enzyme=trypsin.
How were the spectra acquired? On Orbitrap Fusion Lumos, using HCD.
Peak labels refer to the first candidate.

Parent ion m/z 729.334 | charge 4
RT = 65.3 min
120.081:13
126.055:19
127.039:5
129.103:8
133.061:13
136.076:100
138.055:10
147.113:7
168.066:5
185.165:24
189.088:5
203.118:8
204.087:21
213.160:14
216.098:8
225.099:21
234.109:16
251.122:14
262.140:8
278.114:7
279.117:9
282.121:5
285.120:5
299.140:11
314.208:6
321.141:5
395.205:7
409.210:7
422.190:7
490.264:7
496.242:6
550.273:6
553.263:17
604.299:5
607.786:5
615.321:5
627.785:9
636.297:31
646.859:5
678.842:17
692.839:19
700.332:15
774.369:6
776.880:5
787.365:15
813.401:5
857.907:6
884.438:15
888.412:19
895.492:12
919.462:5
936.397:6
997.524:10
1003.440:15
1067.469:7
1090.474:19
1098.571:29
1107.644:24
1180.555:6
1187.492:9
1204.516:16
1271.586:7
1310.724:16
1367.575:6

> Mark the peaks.
120.081 -> Imm-F, 129.103 -> y1-H2O, 136.076 -> Imm-Y, 147.113 -> y1, 189.088 -> internal TS, 225.099 -> b2, 262.140 -> y2, 278.114 -> internal YN, 282.121 -> b3, 395.205 -> b4, 409.210 -> y3, 496.242 -> y4, 550.273 -> b10++, 553.263 -> y5, 607.786 -> b11++, 627.785 -> b12-NH3++, 636.297 -> b12++, 692.839 -> b13++, 700.332 -> y6, 774.369 -> b14++, 787.365 -> y7, 888.412 -> y8, 1003.440 -> y9, 1090.474 -> y10, 1187.492 -> y11-NH3, 1204.516 -> y11, 1271.586 -> b12, 1367.575 -> y12

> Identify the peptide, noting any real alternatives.
SHGLKPM[Oxidation]AFNDGIYYNSDTSFGSFDK - very high, 99%

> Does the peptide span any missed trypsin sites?
Missed cleavages: none.

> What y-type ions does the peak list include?
y1, y2, y3, y4, y5, y6, y7, y8, y9, y10, y11 and y12.

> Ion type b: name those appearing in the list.
b2, b3, b4, b10, b11, b12, b13 and b14.

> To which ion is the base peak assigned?
m/z 136.076, ion Imm-Y, the immonium ion of tyrosine.